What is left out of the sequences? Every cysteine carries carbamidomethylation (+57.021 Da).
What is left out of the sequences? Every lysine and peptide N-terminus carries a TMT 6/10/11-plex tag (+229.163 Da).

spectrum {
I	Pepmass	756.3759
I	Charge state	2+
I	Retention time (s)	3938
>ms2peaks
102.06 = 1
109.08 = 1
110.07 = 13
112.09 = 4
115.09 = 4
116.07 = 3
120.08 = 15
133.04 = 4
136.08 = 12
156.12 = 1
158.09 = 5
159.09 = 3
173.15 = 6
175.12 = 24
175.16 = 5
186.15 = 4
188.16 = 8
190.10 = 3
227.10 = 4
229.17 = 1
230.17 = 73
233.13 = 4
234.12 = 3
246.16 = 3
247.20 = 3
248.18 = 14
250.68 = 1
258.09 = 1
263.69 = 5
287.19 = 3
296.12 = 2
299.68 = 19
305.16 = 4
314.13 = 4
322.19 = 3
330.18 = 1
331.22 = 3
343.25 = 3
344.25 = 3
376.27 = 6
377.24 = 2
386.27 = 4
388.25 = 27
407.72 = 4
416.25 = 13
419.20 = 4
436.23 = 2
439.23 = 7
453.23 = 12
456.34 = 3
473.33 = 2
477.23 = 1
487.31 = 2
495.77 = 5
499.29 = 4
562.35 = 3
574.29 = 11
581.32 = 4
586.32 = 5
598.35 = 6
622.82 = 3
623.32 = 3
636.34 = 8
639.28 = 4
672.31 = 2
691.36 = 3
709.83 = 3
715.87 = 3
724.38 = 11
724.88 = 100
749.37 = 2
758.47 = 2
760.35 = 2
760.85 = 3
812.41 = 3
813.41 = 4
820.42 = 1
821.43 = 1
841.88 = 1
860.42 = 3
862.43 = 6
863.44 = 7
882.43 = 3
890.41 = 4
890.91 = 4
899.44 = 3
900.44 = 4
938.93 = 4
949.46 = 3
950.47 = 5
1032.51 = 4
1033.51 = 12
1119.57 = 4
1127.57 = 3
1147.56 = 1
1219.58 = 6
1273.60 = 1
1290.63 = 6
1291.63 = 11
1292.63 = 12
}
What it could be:
#1 WM[+15.9949]SPESINFR (confidence 99%)
Chemical formula: C65[13C]4H103N16[15N]O19S | Theoretical neutral mass: 1510.7441 Da | Mass error: -4.6 ppm | Bond coverage: 7 of 9 | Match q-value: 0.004 | Protein's organism: Mus musculus | Neutral mass: 1510.737 Da | Order taken from the database: P4-E5, S6-I7
Matched peaks:
230.17: cleaved tag
388.25: a1
175.12: y1
120.08: immonium F
416.25: b1
724.38: p-CH4SO 2+
636.34: y5
863.44: y7 13C
862.43: y7
586.32: b3-CH4SO
158.09: y1-NH3
1032.51: y9-CH4SO
305.16: y2-NH3
499.29: b2-CH4SO
419.20: y3-NH3
112.09: immonium R-NH3
322.19: y2
812.41: b5-CH4SO
899.44: b6-CH4SO
949.46: y8
159.09: immonium W
436.23: y3
102.06: immonium E

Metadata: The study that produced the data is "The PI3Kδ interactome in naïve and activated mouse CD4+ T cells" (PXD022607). Species of origin: Mus musculus. Enzyme used for proteolysis: trypsin. Spectra from Q Exactive Plus, fragmentation method HCD.